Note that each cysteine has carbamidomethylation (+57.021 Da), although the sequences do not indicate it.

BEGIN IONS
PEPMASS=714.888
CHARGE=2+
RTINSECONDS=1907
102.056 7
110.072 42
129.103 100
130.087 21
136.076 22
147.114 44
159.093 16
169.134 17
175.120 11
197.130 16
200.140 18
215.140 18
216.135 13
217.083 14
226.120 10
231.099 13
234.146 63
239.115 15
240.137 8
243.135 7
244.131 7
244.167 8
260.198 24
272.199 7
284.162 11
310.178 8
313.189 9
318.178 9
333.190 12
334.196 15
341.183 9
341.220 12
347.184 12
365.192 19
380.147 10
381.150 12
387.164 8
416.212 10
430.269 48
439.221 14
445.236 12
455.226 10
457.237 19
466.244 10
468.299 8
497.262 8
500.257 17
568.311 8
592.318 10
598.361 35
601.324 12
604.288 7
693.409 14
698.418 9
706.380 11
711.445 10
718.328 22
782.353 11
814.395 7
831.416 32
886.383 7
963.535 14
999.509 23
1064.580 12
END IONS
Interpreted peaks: y1 147.114; y2 234.146; y4 430.269; y6 598.361; y7 711.445; y9 963.535; y10 1064.580; y11^2+ 601.324; b3 365.192; b4 466.244; b6 718.328; b7 831.416; b7^2+ 416.212; b9 999.509; b9^2+ 500.257; y1-18 129.103; y1-17 130.087; y2-18 216.135; y11-18^2+ 592.318; b3-18 347.184; b7-17 814.395; a2 200.140; precursor-17^2+ 706.380; internal-PV-28 169.134; internal-PV 197.130; internal-HT 239.115; internal-PVS 284.162; imm. H 110.072
Likeliest peptide: NLHTHDIPAPVSK
Confidence: 99%
PTMs: none
Molecular formula: C63H101N19O19
Monoisotopic mass: 1427.7521 Da
Share of listed intensity explained: 62%
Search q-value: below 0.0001
Protein's organism: Candida albicans
Neutral mass: 1427.761 Da
Order not fixed by the main ion series: N1-L2, H5-D6, P8-A9, P10-V11

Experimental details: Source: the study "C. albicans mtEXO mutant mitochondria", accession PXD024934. This sample is of Candida albicans origin. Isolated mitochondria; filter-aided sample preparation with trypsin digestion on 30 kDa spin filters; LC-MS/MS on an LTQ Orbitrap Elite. Experimental condition: material: isolated mitochondria; extract: FASP trypsin digest. Enzyme: trypsin. Instrument: LTQ Orbitrap Elite (fragmentation by HCD).